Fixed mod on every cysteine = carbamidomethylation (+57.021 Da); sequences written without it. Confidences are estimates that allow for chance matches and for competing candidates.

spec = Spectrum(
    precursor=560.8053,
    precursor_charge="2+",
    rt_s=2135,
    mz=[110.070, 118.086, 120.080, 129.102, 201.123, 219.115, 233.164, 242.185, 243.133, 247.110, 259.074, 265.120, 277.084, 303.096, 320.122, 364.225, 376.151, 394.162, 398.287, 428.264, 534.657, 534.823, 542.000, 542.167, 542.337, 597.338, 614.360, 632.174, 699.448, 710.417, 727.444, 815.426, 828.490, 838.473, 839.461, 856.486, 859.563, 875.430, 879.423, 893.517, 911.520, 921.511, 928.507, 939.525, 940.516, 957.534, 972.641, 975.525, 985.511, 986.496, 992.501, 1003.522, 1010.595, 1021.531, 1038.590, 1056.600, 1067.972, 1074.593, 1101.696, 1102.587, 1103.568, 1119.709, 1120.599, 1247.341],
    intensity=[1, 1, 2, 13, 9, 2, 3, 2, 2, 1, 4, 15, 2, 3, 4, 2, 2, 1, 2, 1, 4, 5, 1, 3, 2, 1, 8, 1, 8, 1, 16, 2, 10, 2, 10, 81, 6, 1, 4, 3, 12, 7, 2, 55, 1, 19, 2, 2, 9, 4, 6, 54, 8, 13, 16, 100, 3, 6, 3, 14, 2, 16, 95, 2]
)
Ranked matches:
- KLRSELEM[Oxidation]V (99%)
Mods: oxidation on M8
Molecular formula: C47H85N13O16S
Share of listed intensity explained: 59%
Backbone bonds with an ion: 7 of 8
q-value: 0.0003
From protein: Target of Myb1 membrane trafficking protein (TOM1, O60784)
Residues: 219-227
Order taken from the database: S4-E5
Fragment assignments: 1120.599 = prec, 856.486 = b7, 939.525 = b8-CH4SO, 1003.522 = b8, 727.444 = b6, 265.120 = y2, 839.461 = b7-NH3, 828.490 = a7, 985.511 = b8-H2O, 201.123 = y2-CH4SO, 614.360 = b5, 699.448 = a6, 992.501 = y8, 986.496 = b8-NH3, 879.423 = y7, 975.525 = a8, 928.507 = y8-CH4SO, 398.287 = b3, 242.185 = b2, 364.225 = b6^2, 815.426 = y7-CH4SO, 376.151 = y3-H2O, 838.473 = b7-H2O, 394.162 = y3, 247.110 = y2-H2O, 597.338 = b5-NH3, 118.086 = y1, 710.417 = b6-NH3

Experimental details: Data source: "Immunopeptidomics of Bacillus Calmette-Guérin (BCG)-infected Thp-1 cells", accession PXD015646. Prep note: protease digestion skipped. Instrument | Orbitrap Fusion Lumos.